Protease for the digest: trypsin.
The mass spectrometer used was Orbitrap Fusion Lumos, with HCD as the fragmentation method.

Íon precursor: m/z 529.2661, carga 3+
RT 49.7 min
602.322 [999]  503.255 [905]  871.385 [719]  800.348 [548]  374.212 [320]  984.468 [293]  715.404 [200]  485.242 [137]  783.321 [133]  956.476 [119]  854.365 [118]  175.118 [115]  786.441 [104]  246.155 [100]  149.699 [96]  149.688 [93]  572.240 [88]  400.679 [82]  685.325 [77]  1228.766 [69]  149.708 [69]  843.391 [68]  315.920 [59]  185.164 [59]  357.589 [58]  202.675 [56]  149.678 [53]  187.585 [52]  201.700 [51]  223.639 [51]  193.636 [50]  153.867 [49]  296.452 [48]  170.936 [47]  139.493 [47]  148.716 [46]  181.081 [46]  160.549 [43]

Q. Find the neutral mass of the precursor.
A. That works out to 1584.776 Da: (m/z − 1.00728) × 3.

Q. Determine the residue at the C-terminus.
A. Arginine (R)

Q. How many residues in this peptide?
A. Number of residues: 14.

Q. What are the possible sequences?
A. NGERDIDALVEQAR 0.99

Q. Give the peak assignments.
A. 175.118 [y1], 246.155 [y2], 374.212 [y3], 400.679 [b7²⁺], 485.242 [y4-H2O], 503.255 [y4], 572.240 [b5], 602.322 [y5], 685.325 [b6], 715.404 [y6], 783.321 [b7-NH3], 786.441 [y7], 800.348 [b7], 843.391 [a8], 854.365 [b8-NH3], 871.385 [b8], 956.476 [a9], 984.468 [b9]

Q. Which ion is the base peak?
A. The annotation at m/z 602.322 is y5, which stands for the last 5 residues (VEQAR), charge 1+.

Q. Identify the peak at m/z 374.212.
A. m/z 374.212 is y3: the last 3 residues (QAR), charge 1+.

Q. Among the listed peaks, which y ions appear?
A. y1, y2, y3, y4, y5, y6 and y7.